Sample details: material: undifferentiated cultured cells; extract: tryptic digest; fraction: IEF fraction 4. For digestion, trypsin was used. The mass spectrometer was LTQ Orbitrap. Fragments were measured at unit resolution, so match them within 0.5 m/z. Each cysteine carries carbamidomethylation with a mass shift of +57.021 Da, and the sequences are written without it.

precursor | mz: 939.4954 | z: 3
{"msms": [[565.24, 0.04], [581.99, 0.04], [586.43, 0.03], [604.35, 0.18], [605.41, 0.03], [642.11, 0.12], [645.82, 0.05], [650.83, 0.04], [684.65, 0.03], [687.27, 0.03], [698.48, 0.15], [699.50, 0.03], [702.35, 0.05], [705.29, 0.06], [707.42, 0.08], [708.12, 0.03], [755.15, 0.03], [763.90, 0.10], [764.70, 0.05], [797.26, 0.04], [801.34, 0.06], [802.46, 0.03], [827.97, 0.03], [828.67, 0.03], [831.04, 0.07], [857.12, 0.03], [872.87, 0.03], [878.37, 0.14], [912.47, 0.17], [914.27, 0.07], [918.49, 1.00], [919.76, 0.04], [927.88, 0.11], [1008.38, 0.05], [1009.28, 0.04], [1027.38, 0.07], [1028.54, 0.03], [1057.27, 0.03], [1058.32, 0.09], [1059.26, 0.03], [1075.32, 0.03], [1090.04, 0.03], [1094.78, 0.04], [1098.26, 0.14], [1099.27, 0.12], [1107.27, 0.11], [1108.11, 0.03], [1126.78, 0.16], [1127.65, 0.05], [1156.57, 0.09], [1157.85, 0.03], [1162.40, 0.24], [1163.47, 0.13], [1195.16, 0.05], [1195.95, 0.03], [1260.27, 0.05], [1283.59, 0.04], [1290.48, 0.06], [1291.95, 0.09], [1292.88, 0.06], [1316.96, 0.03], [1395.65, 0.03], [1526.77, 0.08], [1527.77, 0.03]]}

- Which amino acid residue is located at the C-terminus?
  Lysine (K)

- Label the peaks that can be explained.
  604.35 (y6), 705.29 (y7 +T), 1162.40 (y11), 1290.48 (y12 +K), 831.04 (y16^2), 1008.38 (y19^2 +LLE), 1058.32 (y20^2 +V), 1126.78 (y21^2 +H), 1195.16 (y22^2 +H), 878.37 (y24^3 +NE), 565.24 (b5), 801.34 (b7 +HV), 914.27 (b8 +L), 1027.38 (b9 +L), 1156.57 (b10 +E), 707.42 (b13^2 +GSL), 1526.77 (b14 +L), 763.90 (b14^2), 827.97 (b15^2 +K), 1107.27 (b20^2), 1291.95 (b24^2), 687.27 (y7-H2O), 1395.65 (b13-H2O), 698.48 (b13-H2O^2), 1098.26 (b20-H2O^2), 605.41 (y6 13C), 1028.54 (b9 13C), 1163.47 (y11 13C), 1527.77 (b14 13C)

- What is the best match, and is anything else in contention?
  * ALNEHHVLLEGSLLKPNM[Oxidation]VTPGSESK (near certain)

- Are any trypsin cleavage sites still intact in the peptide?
  No site was missed.

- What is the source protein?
  Fructose-bisphosphate aldolase 3, cytoplasmic (FBA3, Q5N725), residues 211 to 236.

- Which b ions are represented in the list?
  b5, b7, b8, b9, b10, b13, b14, b15, b20 and b24.